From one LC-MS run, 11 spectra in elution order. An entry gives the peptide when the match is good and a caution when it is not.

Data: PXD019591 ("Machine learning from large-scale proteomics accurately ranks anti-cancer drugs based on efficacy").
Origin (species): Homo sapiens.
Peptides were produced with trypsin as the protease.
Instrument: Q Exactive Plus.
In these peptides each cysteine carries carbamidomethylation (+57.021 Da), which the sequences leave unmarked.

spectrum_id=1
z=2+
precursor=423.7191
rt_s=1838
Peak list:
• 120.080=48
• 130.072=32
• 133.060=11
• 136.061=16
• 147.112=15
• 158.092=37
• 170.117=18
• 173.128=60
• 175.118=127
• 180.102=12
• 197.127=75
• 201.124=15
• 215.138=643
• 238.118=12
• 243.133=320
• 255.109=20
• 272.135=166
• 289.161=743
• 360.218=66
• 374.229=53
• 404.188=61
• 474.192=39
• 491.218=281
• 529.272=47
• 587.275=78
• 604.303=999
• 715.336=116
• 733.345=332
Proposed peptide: LELSDNR
Certainty: 0.98
Close rivals: nothing close
Chemical formula: C34H59N11O14
Theoretical neutral mass: 845.4243 Da
From protein: Acidic leucine-rich nuclear phosphoprotein 32 family member A (ANP32A, P39687)
Protein's organism: Homo sapiens
Marked peaks: {"y1-NH3": 158.092, "LS-CO internal": 173.128, "y1": 175.118, "LS internal": 201.124, "a2": 215.138, "b2": 243.133, "y2-NH3": 272.135, "y2": 289.161, "y3": 404.188, "y4-NH3": 474.192, "y4": 491.218, "y5-NH3": 587.275, "y5": 604.303, "y6-H2O": 715.336, "y6": 733.345}

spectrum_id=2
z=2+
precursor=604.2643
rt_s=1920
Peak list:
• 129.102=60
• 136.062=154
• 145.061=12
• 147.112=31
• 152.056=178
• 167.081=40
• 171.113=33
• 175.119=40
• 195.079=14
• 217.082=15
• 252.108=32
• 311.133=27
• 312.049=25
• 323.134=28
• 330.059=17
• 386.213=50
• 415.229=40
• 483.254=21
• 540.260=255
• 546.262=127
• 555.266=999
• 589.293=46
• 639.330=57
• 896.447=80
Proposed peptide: no peptide assigned

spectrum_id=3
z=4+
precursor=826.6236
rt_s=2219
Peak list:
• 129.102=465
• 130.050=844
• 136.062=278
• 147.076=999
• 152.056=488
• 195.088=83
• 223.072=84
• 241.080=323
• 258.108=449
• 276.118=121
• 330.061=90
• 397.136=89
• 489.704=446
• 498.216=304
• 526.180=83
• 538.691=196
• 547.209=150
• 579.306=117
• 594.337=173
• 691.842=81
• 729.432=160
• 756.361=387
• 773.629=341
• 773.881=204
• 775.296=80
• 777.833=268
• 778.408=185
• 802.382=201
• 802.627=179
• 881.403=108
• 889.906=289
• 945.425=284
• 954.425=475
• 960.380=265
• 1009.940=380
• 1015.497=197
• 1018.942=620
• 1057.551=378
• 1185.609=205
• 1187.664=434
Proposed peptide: unknown

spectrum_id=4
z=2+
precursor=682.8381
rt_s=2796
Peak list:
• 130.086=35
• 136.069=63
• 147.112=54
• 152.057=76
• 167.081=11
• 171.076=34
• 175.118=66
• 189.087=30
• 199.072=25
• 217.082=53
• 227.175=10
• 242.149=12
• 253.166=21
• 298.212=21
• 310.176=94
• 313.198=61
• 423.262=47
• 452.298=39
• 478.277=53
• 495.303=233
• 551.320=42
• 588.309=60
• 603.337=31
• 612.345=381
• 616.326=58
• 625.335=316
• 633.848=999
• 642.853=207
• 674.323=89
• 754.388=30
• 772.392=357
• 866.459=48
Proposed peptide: no peptide assigned

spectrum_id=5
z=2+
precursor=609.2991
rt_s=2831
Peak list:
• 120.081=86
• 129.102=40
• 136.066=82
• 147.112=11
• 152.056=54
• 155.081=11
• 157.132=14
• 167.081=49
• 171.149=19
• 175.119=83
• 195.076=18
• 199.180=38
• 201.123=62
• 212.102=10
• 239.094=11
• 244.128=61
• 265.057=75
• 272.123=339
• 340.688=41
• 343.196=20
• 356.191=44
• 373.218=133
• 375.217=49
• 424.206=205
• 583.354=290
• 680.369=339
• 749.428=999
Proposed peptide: unassigned

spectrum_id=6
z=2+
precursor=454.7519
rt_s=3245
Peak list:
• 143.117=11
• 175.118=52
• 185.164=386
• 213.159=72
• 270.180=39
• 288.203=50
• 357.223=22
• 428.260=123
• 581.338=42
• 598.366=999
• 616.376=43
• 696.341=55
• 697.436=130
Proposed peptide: LVGLAS(ph)LR
Certainty: 0.99
Close rivals: nothing close
Chemical formula: C37H70N11O13P
Theoretical neutral mass: 907.4892 Da
From protein: Hydroxymethylglutaryl-CoA lyase, mitochondrial (HMGCL, P35914)
Protein's organism: Homo sapiens
Marked peaks: {"y1": 175.118, "a2": 185.164, "b2": 213.159, "b3": 270.180, "y2": 288.203, "y3-H3PO4": 357.223, "y4-H3PO4": 428.260, "y6-H3PO4": 598.366, "y6": 696.341, "y7-H3PO4": 697.436}

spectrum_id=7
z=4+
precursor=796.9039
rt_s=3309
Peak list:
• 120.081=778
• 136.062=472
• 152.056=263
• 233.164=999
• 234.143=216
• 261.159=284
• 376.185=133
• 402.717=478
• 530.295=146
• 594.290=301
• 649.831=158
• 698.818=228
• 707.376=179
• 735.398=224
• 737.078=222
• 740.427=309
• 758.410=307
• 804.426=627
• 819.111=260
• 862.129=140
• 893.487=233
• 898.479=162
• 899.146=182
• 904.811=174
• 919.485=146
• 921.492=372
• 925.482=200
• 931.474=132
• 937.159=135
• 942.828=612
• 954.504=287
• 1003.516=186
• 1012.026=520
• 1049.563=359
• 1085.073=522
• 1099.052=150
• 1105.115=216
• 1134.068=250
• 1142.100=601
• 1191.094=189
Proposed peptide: LFDQQLS(ph)PGLRPRPQVPGEANPINM(ox)VSK
Certainty: 0.90
Close rivals: nothing close
Chemical formula: C136H223N40O44PS
Theoretical neutral mass: 3183.5900 Da
From protein: Phosphatidylinositol 3,4,5-trisphosphate 5-phosphatase 1 (INPP5D, Q92835)
Protein's organism: Homo sapiens
Marked peaks: {"imm. F": 120.081, "a2": 233.164, "y2": 234.143, "b2": 261.159, "b3": 376.185, "y7²⁺": 402.717, "y5-CH4SO": 530.295, "y5": 594.290, "y6": 707.376, "y7-CH4SO": 740.427, "y21³⁺": 758.410, "y7": 804.426, "y17-CH4SO²⁺": 893.487, "y17²⁺": 925.482, "b19-H3PO4²⁺": 1049.563, "b20-H3PO4²⁺": 1085.073, "b20²⁺": 1134.068, "b21-H3PO4²⁺": 1142.100, "b21²⁺": 1191.094}

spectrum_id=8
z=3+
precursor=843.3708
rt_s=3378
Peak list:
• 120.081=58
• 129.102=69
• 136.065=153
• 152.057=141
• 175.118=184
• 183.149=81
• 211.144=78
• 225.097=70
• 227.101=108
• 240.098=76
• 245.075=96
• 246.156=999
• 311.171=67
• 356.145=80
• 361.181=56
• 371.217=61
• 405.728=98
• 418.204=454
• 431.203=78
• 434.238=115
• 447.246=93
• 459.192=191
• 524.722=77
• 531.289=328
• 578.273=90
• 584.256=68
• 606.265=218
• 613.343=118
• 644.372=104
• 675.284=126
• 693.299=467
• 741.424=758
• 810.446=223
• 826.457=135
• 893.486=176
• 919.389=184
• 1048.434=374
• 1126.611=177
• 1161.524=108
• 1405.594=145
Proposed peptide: ASYHFSPEELDENTS(ph)PLLGDAR
Certainty: 0.99
Close rivals: nothing close
Chemical formula: C106H159N28O42P
Theoretical neutral mass: 2527.0904 Da
From protein: Transforming acidic coiled-coil-containing protein 1 (TACC1, O75410)
Protein's organism: Homo sapiens
Marked peaks: {"imm. F": 120.081, "y1": 175.118, "PL-CO internal": 183.149, "PL internal": 211.144, "PE internal": 227.101, "DE internal": 245.075, "y2": 246.156, "PEE internal": 356.145, "y3": 361.181, "y7²⁺": 371.217, "y8-H3PO4²⁺": 405.728, "y4": 418.204, "a4": 431.203, "b4": 459.192, "b9²⁺": 524.722, "y5": 531.289, "a5": 578.273, "PEELD internal": 584.256, "b5": 606.265, "y6": 644.372, "b6-H2O": 675.284, "b6": 693.299, "y7": 741.424, "y8-H3PO4": 810.446, "b8": 919.389, "b9": 1048.434, "b10": 1161.524, "b12": 1405.594}

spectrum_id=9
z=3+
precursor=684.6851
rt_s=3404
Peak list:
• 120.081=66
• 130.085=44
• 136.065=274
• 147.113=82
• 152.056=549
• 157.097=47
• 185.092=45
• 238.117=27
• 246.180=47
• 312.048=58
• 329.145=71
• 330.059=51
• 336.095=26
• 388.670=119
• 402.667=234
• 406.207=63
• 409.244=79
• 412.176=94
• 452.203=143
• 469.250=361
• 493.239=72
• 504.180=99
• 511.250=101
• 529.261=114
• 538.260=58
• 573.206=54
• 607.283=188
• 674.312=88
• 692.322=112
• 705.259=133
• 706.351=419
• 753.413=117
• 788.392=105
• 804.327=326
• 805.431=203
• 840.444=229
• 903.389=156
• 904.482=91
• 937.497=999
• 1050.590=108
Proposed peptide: no reliable match

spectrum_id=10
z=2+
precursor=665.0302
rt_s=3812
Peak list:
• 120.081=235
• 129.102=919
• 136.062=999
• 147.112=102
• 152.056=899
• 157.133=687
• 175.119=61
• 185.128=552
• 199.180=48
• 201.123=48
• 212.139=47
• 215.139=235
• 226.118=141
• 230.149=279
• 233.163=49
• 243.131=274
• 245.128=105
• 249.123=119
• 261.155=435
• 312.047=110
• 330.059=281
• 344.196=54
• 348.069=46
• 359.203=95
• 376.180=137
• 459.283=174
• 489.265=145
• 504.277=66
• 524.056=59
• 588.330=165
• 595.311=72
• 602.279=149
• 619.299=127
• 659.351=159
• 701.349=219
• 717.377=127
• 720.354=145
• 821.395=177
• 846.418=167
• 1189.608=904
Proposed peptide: no confident match

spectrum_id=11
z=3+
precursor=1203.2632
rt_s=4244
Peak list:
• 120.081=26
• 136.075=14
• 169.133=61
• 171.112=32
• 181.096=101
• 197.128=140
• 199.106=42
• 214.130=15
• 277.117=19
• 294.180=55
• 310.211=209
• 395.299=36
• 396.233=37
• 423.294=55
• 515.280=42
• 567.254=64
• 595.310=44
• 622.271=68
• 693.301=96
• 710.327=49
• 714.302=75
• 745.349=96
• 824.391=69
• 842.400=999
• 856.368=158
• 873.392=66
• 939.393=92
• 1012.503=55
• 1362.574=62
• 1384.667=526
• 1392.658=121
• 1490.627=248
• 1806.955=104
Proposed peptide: RGS(ph)LQAYTFEEQPTLPVLLPTSSGLPPGWEEK
Certainty: 0.90
Close rivals: nothing close
Chemical formula: C161H248N39O53P
Theoretical neutral mass: 3606.7647 Da
From protein: E3 ubiquitin-protein ligase NEDD4 (NEDD4, P46934)
Protein's organism: Homo sapiens
Marked peaks: {"imm. F": 120.081, "imm. Y": 136.075, "PV-CO internal": 169.133, "GL internal": 171.112, "PT-H2O internal": 181.096, "PV internal": 197.128, "PT internal": 199.106, "b2": 214.130, "FE internal": 277.117, "LPV internal": 310.211, "b4-H3PO4": 396.233, "LPVL internal": 423.294, "PPGWE internal": 567.254, "b5": 622.271, "b6": 693.301, "y6": 745.349, "y7-H2O": 824.391, "y7": 842.400, "b7": 856.368, "b8-H2O": 939.393, "y9": 1012.503, "b11": 1362.574, "y13": 1384.667, "b12-H3PO4": 1392.658, "b12": 1490.627, "y17": 1806.955}